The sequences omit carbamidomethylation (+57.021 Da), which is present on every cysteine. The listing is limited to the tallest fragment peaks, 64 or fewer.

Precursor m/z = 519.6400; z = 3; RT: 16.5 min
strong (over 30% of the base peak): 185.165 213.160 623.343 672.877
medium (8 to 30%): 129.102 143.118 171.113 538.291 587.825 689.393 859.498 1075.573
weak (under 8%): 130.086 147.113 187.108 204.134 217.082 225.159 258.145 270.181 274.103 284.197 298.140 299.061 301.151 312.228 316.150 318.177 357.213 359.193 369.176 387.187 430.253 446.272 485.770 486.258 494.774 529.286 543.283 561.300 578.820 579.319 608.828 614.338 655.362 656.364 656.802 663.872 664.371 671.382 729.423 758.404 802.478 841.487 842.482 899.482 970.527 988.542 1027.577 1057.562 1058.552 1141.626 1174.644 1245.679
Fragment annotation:
m/z 147.11: y1
m/z 204.13: y2
m/z 318.18: y3
m/z 446.27: y4
m/z 561.30: y5
m/z 689.39: y6
m/z 802.48: y7
m/z 859.50: y8
m/z 430.25: y8^2
m/z 988.54: y9
m/z 494.77: y9^2
m/z 1075.57: y10
m/z 538.29: y10^2
m/z 1174.64: y11
m/z 587.83: y11^2
m/z 1245.68: y12
m/z 623.34: y12^2
m/z 672.88: y13^2
m/z 729.42: y14^2
m/z 213.16: b2
m/z 312.23: b3
m/z 129.10: y1-H2O
m/z 130.09: y1-NH3
m/z 187.11: y2-NH3
m/z 301.15: y3-NH3
m/z 543.28: y5-H2O
m/z 671.38: y6-H2O
m/z 841.49: y8-H2O
m/z 970.53: y9-H2O
m/z 485.77: y9-H2O^2
m/z 486.26: y9-NH3^2
m/z 1057.56: y10-H2O
m/z 1058.55: y10-NH3
m/z 529.29: y10-H2O^2
m/z 578.82: y11-H2O^2
m/z 614.34: y12-H2O^2
m/z 663.87: y13-H2O^2
m/z 185.17: a2
m/z 143.12: internal-VA-CO
m/z 171.11: internal-VA
m/z 217.08: internal-SE
m/z 258.15: internal-AVS
m/z 270.18: internal-VAV
m/z 274.10: internal-SEG
m/z 284.20: internal-IVA
m/z 298.14: internal-VSE-H2O
m/z 316.15: internal-VSE
m/z 357.21: internal-IKD
m/z 387.19: internal-AVSE
m/z 579.32: y11-H2O^2 isotope
m/z 664.37: y13-H2O^2 isotope
Possible sequences:
1) VIVAVSEGIKDKNGK - 99%
Modified residues: none; Molecular formula: C68H121N19O22; Error: +3.1 ppm; Share of listed intensity explained: 95%; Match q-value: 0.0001; Neutral mass: 1555.898 Da

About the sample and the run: Sample details: organism: SEM1b microbial consortium (Ruminiclostridium thermocellum, Coprothermobacter proteolyticus, Methanothermobacter thermautotrophicus and others); material: cells from culture; medium: spruce cellulose medium; time: 23 h. The proteins had been digested by trypsin. Acquisition: HCD on Q Exactive.